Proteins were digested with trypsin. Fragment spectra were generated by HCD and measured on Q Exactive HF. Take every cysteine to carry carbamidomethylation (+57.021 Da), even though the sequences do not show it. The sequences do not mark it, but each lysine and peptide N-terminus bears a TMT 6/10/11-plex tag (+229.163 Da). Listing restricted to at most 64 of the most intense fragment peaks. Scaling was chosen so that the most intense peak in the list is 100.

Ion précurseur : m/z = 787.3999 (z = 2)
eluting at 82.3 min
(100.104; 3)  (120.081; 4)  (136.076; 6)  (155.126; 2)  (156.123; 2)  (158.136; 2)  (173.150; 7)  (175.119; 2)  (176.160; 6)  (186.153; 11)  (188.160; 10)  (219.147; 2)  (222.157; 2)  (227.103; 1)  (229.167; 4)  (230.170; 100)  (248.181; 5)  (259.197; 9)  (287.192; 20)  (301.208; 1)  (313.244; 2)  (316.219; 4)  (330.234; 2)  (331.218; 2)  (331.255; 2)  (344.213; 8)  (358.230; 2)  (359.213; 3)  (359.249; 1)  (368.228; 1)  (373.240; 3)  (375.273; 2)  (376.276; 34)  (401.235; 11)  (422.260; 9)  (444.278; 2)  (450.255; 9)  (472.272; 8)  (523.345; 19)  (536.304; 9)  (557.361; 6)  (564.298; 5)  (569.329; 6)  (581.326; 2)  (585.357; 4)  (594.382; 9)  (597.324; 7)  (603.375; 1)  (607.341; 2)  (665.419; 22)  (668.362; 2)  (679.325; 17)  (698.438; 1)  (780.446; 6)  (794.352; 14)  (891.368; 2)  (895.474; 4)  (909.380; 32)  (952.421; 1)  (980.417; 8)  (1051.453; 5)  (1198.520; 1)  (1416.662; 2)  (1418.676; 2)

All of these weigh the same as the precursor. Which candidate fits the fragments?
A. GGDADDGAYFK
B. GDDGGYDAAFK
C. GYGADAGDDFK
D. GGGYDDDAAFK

Answer: D (GGGYDDDAAFK). The b and y ion matches total 6 for A, 11 for B, 6 for C and 16 for D.

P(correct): 99%
Fragment matches:
* 120.081 = imm F
* 136.076 = imm Y
* 230.170 = whole tag
* 259.197 = a1
* 287.192 = b1
* 316.219 = a2
* 344.213 = b2
* 359.249 = y1-NH3
* 373.240 = a3
* 376.276 = y1
* 401.235 = b3
* 523.345 = y2
* 536.304 = a4
* 564.298 = b4
* 594.382 = y3
* 665.419 = y4
* 679.325 = b5
* 780.446 = y5
* 794.352 = b6
* 891.368 = b7-H2O
* 895.474 = y6
* 909.380 = b7
* 952.421 = a8
* 980.417 = b8
* 1051.453 = b9
* 1198.520 = b10